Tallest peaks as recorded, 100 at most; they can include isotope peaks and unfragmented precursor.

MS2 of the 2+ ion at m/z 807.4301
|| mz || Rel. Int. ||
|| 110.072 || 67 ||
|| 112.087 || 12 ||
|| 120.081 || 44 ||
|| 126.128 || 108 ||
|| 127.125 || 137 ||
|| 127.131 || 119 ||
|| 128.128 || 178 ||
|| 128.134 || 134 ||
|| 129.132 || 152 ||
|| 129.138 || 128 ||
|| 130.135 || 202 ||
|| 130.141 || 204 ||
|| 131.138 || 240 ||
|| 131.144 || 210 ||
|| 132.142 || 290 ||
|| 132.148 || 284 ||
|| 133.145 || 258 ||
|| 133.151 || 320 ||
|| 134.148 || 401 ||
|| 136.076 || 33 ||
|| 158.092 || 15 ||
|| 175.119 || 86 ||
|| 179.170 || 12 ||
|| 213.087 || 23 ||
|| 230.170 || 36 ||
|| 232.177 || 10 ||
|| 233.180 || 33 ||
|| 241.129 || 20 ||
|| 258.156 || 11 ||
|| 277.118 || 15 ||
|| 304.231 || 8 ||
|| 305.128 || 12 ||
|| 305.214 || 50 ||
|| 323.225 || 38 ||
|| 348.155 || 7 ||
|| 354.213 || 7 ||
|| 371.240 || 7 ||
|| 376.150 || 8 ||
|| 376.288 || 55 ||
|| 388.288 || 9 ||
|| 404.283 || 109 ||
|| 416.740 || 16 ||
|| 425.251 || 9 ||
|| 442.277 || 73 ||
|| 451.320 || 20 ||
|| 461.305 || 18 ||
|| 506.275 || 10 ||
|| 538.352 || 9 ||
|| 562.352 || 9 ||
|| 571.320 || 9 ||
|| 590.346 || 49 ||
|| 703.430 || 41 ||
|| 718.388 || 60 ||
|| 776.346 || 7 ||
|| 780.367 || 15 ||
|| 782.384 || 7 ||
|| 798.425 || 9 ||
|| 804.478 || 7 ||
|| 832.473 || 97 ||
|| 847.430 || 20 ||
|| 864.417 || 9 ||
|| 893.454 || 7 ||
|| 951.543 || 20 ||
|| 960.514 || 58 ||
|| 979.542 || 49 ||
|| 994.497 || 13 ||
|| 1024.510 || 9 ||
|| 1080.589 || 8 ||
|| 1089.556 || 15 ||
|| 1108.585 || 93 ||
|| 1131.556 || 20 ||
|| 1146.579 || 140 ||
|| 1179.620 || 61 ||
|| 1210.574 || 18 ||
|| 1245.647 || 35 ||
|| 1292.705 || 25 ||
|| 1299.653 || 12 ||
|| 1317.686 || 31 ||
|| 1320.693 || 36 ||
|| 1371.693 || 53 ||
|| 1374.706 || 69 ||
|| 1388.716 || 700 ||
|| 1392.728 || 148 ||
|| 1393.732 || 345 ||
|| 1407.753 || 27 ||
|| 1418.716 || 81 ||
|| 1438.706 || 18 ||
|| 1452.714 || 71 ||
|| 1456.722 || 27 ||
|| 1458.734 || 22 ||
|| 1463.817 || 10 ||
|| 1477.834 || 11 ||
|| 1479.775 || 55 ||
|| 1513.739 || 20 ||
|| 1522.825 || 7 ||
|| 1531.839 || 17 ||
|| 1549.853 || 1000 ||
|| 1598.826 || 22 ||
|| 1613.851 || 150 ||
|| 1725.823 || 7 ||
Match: [+304.2071]-VGELEFEALM[+15.9949]R (confidence 99%)
Backbone bonds with an ion: 10 of 10; Protein match: Gamma-adducin (LOC103056288, A0A9F2REK1); Protein's organism: Python bivittatus; Precursor neutral mass: 1612.846 Da; Order not shown by the fragments: none
Peak labels:
- 175.119: y1
- 506.275: y4
- 782.384: y6
- 1024.510: y8
- 1210.574: y10
- 404.283: b1
- 461.305: b2
- 590.346: b3
- 703.430: b4
- 832.473: b5
- 979.542: b6
- 1108.585: b7
- 1179.620: b8
- 1292.705: b9
- 158.092: y1-17
- 258.156: y2-64
- 305.128: y2-17
- 371.240: y3-64
- 442.277: y4-64
- 571.320: y5-64
- 718.388: y6-64
- 847.430: y7-64
- 960.514: y8-64
- 1089.556: y9-64
- 1146.579: y10-64
- 376.288: a1
- 562.352: a3
- 804.478: a5
- 951.543: a6
- 1080.589: a7
- 798.425: precursor-18^2
- 1613.851: precursor
- 112.087: imm R-17
- 120.081: imm F
- 305.214: whole tag
- 126.128: tag reporter
- 127.125: tag reporter
- 127.131: tag reporter
- 128.128: tag reporter
- 128.134: tag reporter
- 129.132: tag reporter
- 129.138: tag reporter
- 130.135: tag reporter
- 130.141: tag reporter
- 131.138: tag reporter
- 131.144: tag reporter
- 132.142: tag reporter
- 132.148: tag reporter
- 133.145: tag reporter
- 133.151: tag reporter
- 134.148: tag reporter

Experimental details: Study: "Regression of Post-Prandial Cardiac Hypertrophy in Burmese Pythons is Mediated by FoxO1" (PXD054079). This one is from Python bivittatus. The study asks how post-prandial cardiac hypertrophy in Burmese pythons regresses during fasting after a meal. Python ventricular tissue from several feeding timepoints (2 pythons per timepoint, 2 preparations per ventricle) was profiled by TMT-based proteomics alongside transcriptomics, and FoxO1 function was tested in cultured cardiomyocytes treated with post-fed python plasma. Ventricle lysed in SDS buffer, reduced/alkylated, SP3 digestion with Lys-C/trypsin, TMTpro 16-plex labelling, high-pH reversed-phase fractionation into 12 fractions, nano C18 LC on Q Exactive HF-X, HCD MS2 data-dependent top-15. Recorded for this sample: material: heart ventricle tissue; mixed: pooled feeding timepoints (TMT multiplex). Protease: trypsin. The instrument used was Q Exactive HF-X. Charge deconvolution was applied to those fragments whose charge was readable.